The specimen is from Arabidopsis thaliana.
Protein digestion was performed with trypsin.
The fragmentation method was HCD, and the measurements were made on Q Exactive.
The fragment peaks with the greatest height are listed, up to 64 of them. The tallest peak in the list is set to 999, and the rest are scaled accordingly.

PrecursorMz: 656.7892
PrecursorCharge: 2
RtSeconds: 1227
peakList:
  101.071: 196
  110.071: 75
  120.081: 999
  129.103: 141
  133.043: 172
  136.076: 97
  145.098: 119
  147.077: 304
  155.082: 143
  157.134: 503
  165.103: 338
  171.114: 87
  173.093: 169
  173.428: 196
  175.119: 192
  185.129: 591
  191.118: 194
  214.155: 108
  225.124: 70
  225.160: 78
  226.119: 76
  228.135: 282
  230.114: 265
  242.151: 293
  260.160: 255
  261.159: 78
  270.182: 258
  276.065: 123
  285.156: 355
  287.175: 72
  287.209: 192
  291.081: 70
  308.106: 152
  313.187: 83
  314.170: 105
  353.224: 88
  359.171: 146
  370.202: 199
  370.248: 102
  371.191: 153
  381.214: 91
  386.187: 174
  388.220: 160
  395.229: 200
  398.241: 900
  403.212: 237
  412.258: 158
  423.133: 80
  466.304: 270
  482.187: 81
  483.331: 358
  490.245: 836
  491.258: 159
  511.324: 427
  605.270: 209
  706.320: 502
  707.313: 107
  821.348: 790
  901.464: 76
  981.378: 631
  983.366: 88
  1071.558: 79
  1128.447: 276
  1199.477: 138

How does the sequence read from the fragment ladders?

The neutral mass calculated from the precursor m/z 656.7892 and charge 2+ is 1311.564 Da.

Here is the y series, read from the C-terminus and starting from water plus a proton (19.018):
y1 175.119: +156.101 = R
y3 403.212: +228.093 = maybe D + L/I, or E + V, or M + P, or N + N; order not shown
y4 490.245: +87.033 = S
y5 605.270: +115.025 = D
y6 706.320: +101.050 = T
y7 821.348: +115.028 = D
y8 981.378: +160.030 = C(+57.02)
y9 1128.447: +147.069 = F
y10 1199.477: +71.030 = A
MH+ exceeds the last y ion by 113.09, corresponding to L/I

So far the sequence reads LAFC[Carbamidomethyl]DTDS<gap 228.093>R, with masses in place of the unread parts. I and L are not distinguished.

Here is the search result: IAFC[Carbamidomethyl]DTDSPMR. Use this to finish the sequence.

228.093: PM, 228.093 by calculation
Total: 1311.559 Da calculated, 1311.564 Da from the precursor.

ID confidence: 0.99
Annotated peaks: 120.081 [immonium F] | 133.043 [immonium C(cam)] | 157.134 [a2] | 175.119 [y1] | 185.129 [b2] | 276.065 [internal C[Carbamidomethyl]D] | 308.106 [internal FC[Carbamidomethyl]] | 386.187 [y3-NH3] | 403.212 [y3] | 423.133 [internal FC[Carbamidomethyl]D] | 482.187 [y8-H2O++] | 490.245 [y4] | 605.270 [y5] | 706.320 [y6] | 821.348 [y7] | 981.378 [y8] | 1128.447 [y9] | 1199.477 [y10]